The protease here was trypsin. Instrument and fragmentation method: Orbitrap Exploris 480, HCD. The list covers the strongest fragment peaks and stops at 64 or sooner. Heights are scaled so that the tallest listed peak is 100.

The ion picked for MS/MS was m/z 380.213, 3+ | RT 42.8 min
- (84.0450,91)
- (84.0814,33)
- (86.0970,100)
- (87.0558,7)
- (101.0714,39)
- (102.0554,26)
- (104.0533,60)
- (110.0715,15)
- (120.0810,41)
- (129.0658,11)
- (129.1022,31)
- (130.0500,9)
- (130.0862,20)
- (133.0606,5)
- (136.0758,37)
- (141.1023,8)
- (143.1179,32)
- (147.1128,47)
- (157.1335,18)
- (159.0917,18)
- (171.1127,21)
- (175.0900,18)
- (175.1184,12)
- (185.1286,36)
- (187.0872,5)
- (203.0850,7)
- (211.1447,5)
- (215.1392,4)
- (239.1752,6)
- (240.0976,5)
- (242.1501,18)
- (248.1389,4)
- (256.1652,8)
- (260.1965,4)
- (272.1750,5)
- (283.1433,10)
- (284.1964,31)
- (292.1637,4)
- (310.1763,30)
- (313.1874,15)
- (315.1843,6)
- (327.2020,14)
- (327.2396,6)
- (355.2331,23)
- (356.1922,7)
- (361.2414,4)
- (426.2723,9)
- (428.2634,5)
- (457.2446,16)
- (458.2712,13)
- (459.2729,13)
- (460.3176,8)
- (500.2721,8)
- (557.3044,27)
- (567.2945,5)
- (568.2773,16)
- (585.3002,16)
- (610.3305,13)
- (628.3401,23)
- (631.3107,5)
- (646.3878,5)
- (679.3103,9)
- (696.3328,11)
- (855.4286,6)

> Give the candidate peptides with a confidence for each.
IAVAAQQFYK [0.99]

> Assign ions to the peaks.
84.0450 → immonium Q-NH3
84.0814 → immonium K-NH3
86.0970 → immonium L/I
101.0714 → immonium Q
120.0810 → immonium F
129.1022 → y1-H2O+
130.0862 → y1-NH3+
136.0758 → immonium Y
147.1128 → y1+
157.1335 → a2+
185.1286 → b2+
242.1501 → int AVA
284.1964 → b3+
292.1637 → y2-H2O+
310.1763 → y2+
313.1874 → int AVAA
327.2396 → a4+
355.2331 → b4+
426.2723 → b5+
457.2446 → y3+
567.2945 → y4-H2O+
568.2773 → y4-NH3+
585.3002 → y4+
696.3328 → y5-NH3+
855.4286 → y7+

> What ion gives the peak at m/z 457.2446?
The ion y3+ accounts for m/z 457.2446: the last 3 residues (FYK), charge 1+.

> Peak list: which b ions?
b2, b3, b4 and b5.

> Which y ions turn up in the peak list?
y1, y2, y3, y4 and y7.

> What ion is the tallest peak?
Assignment for m/z 86.0970: immonium L/I, i.e. the immonium ion of leucine or isoleucine.